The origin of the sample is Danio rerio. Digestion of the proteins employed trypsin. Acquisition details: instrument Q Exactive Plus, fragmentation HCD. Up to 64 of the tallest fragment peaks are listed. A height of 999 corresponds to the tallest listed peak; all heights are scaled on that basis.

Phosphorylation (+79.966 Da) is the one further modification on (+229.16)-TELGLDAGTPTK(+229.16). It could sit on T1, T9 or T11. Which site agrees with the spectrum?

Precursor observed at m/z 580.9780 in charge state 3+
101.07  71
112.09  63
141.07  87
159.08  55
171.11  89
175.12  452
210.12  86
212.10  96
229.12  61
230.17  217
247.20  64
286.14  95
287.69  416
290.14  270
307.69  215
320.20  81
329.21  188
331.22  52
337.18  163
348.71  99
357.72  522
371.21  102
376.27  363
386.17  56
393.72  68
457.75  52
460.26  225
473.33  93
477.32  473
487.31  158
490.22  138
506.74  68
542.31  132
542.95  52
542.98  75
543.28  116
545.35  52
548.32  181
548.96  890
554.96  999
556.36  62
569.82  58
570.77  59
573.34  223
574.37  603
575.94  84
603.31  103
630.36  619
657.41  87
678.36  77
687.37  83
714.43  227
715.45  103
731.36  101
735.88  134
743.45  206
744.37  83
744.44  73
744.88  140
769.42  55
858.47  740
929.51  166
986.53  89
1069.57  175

It sits on T9: (+229.16)-TELGLDAGT(+79.97)PTK(+229.16). The ion evidence from y3++ at 287.69, y2+ at 477.32 and y3+ at 574.37 matches a modified T9 and not a modification on T11. b2+ at 460.26, b4+ at 630.36 and b6+ at 858.47 can be matched with the modification on T9, but not with it on T1.

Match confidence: 99%
Annotated peaks:
376.27,y1+
477.32,y2+
574.37,y3+
287.69,y3++
331.22,b1+
460.26,b2+
573.34,b3+
630.36,b4+
743.45,b5+
858.47,b6+
929.51,b7+
986.53,b8+
556.36,y3-H2O+
657.41,y4-H3PO4+
329.21,y4-H3PO4++
714.43,y5-H3PO4+
357.72,y5-H3PO4++
1069.57,b9-H3PO4+
545.35,a3+
548.32,parent-H3PO4+++
171.11,int. LG
229.12,int. LD
286.14,int. GLD
230.17,intact tag